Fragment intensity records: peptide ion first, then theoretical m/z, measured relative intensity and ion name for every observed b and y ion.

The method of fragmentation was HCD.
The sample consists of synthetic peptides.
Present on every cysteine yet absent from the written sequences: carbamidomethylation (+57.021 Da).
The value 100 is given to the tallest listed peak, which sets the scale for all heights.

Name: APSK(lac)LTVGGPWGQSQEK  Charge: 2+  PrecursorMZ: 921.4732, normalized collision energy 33
147.113 7 y1
169.097 9 b2
256.129 4 b3
276.155 6 y2
404.214 4 y3
456.245 25 b4
491.246 27 y4
569.329 16 b5
619.305 10 y5
637.312 3 y12++
670.377 6 b6
676.326 31 y6
769.445 3 b7
862.405 4 y7
883.488 3 b9
885.955 3 y16++
959.458 28 y8
1016.480 33 y9
1073.501 100 y10
1172.569 29 y11
1273.617 60 y12
1386.701 31 y13
1586.817 3 y14
1673.849 9 y15

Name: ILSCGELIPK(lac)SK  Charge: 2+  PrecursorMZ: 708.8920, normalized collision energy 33
147.113 3 y1
227.175 15 b2
234.145 4 y2
314.207 3 b3
434.261 3 y3
531.260 1 b5
531.314 100 y4
644.398 12 y5
757.482 9 y6
886.524 4 y7
943.546 18 y8

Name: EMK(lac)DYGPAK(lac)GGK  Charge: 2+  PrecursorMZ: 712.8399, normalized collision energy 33
147.113 26 y1
204.134 10 y2
261.090 4 b2
261.156 36 y3
447.189 5 b7++
461.206 17 b3
461.272 35 y4
582.798 5 y10++
629.362 52 y6
686.383 100 y7
849.446 60 y8
964.473 63 y9
1164.589 25 y10

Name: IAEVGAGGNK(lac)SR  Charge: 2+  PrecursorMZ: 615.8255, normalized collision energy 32
175.119 9 y1
185.128 53 b2
262.151 6 y2
314.171 51 b3
345.680 2 y6++
381.199 3 y7++
409.709 3 y8++
413.239 5 b4
459.244 5 y9++
462.267 3 y3
470.261 2 b5
523.765 1 y10++
541.298 2 b6
559.283 2 y11++
576.310 3 y4
598.320 3 b7
633.331 13 y5
690.353 45 y6
761.390 22 y7
769.384 1 b9
818.411 100 y8
917.480 32 y9
969.500 1 b10
1046.522 15 y10
1056.532 1 b11
1117.560 8 y11

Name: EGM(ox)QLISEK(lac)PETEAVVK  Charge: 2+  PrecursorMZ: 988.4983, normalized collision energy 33
147.113 27 y1
187.071 9 b2
246.181 14 y2
334.107 21 b3
345.250 13 y3
416.287 25 y4
462.165 31 b4
545.329 11 y5
575.249 41 b5
646.377 21 y6
872.472 100 y8
915.445 11 b16++
1072.589 40 y9
1201.631 15 y10
1288.663 91 y11
1401.747 54 y12